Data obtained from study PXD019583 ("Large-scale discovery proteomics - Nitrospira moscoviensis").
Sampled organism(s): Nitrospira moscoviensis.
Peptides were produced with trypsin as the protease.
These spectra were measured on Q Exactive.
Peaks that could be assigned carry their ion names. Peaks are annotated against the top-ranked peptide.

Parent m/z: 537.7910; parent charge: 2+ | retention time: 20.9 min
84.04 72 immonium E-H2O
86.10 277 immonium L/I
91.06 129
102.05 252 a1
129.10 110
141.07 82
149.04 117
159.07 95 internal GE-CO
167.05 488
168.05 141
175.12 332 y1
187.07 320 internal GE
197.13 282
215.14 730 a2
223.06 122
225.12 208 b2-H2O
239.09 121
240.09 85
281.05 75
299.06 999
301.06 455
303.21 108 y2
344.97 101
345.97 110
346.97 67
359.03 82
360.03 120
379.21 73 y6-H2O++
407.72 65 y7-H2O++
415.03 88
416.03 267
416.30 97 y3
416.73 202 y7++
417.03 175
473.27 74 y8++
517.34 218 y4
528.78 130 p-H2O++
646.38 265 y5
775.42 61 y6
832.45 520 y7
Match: ELGEETLKR - almost certain
Modified residues: none; Molecular formula: C45H79N13O17; Source protein: Glutamate synthase [NADPH] large chain (gltB, A0A0K2GHL8); Precursor neutral mass: 1073.567 Da; Residues whose order the peaks leave open: none